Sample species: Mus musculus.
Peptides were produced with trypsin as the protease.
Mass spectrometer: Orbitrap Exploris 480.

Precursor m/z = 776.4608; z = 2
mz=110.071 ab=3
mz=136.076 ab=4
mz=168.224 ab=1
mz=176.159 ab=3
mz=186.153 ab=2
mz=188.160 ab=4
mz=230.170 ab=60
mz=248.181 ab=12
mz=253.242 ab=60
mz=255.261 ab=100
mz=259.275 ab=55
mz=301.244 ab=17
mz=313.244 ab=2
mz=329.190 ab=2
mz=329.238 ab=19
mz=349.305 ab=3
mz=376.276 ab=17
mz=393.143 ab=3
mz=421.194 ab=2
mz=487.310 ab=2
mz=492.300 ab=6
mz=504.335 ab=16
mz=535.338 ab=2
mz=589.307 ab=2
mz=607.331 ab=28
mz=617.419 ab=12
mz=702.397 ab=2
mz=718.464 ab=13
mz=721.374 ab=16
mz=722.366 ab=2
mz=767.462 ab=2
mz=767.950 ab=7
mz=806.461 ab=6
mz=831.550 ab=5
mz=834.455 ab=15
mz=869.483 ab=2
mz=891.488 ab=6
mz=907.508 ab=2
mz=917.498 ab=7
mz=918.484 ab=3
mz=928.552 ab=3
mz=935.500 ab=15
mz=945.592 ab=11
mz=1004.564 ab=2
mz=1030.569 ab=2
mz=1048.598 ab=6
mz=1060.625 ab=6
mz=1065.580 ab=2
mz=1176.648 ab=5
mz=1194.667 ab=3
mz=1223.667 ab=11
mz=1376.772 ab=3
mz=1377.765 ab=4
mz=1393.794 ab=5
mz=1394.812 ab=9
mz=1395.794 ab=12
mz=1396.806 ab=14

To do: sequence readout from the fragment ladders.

Precursor m/z 776.4608 at 2+ works out to 1550.907 Da neutral mass.

For the y series, read from the C-terminus and start from water plus a proton (19.018):
y1 376.276: +357.258 = K(+229.16)
y2 504.335: +128.059 = Q
y3 617.419: +113.084 = L/I
y4 718.464: +101.045 = T
y5 831.550: +113.086 = L/I
y6 945.592: +114.042 = N
y7 1060.625: +115.033 = D
Last y ion to MH+: 491.29 = possibly V + Y, after taking off the terminal +229.16

We read the b series from the N-terminus, starting from a proton (1.007):
b1 329.238: +328.231 = V with the terminal +229.16
b2 492.300: +163.062 = Y
b3 607.331: +115.031 = D
b4 721.374: +114.043 = N
b5 834.455: +113.081 = L/I
b6 935.500: +101.045 = T
b7 1048.598: +113.098 = L/I
b8 1176.648: +128.050 = Q
How far from the last b ion to MH+ minus water? 357.26 = K(+229.16)

The spectrum matches (tmt)-VYDNLTLQK(tmt), whose calculated mass is 1550.907 Da. The ladders do not distinguish L from I.

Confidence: firm
Peak annotations: {"cleaved tag": 230.170, "b3": 607.331, "b1": 329.238, "a1": 301.244, "y1": 376.276, "b4": 721.374, "y2": 504.335, "b6": 935.500, "b5": 834.455, "y4": 718.464, "y3": 617.419, "y8": 1223.667, "y6": 945.592, "b6-H2O": 917.498, "prec-NH3++": 767.950, "b2": 492.300, "a5": 806.461, "y7": 1060.625, "b7": 1048.598, "b8": 1176.648, "y5": 831.550, "imm. Y": 136.076, "int. YDN": 393.143, "b6-NH3": 918.484, "b7-H2O": 1030.569, "a6": 907.508, "y2-NH3": 487.310, "prec-H2O++": 767.462}